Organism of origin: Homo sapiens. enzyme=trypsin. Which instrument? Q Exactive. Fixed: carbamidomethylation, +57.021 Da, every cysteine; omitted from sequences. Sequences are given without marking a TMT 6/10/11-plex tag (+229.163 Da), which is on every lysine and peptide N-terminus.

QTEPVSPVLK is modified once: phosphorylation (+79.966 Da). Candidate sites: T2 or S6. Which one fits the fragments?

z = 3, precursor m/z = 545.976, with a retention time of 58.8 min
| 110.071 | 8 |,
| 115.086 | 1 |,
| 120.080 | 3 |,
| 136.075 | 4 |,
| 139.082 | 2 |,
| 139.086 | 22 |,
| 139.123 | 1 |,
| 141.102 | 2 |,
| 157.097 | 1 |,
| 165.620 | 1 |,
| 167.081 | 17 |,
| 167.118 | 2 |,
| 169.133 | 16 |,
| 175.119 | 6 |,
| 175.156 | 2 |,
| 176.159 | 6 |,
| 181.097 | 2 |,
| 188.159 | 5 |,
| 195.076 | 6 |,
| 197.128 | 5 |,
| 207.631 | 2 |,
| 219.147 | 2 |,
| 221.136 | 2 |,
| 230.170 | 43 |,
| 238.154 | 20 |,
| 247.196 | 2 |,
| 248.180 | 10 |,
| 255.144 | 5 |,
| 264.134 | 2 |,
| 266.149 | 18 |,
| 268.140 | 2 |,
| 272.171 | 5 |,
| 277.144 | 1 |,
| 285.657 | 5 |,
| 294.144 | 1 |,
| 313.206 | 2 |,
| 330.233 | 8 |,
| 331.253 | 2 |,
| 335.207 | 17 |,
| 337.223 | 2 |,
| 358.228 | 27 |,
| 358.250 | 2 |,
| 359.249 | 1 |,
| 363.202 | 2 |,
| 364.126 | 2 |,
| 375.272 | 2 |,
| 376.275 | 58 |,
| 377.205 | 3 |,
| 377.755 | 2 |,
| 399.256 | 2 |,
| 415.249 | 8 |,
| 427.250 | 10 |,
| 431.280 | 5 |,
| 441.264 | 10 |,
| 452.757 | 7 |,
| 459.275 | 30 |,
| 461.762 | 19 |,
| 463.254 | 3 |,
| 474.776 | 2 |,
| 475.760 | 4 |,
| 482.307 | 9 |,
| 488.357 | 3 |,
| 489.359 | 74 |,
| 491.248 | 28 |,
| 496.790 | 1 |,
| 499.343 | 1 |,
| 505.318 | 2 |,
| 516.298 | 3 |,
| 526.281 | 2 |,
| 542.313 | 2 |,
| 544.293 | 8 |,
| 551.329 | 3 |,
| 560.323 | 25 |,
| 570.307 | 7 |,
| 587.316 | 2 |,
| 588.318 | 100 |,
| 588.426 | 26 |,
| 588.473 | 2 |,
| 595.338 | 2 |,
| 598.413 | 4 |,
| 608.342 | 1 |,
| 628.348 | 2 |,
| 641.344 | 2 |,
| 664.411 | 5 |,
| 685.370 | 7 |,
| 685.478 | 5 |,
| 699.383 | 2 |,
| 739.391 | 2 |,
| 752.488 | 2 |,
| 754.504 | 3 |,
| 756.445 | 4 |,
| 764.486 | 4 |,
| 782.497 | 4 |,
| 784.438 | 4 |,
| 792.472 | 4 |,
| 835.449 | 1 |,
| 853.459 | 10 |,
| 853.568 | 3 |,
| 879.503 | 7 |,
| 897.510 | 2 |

The modification is located at S6, i.e. QTEPVS[+79.9663]PVLK. There is a fit between b2 at 459.275, b3 at 588.318 and b4 at 685.370 and S6, and none between b2 at 459.275, b3 at 588.318 and b4 at 685.370 and T2.

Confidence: very strong
Fragment assignments:
  588.318 b3
  489.359 y2
  376.275 y1
  230.170 intact tag
  459.275 b2
  358.228 b1
  588.426 y3
  560.323 a3
  169.133 PV-CO internal
  441.264 b2-H2O
  853.459 b6-H3PO4
  330.233 a1
  570.307 b3-H2O
  685.370 b4
  431.280 a2
  197.128 PV internal
  685.478 y4
  756.445 a5
  784.438 b5
  853.568 y6-H3PO4
  754.504 y5-H3PO4
  364.126 PVS[+79.9663] internal
  377.755 y5-H3PO4++
  835.449 y5-NH3
  359.249 y1-NH3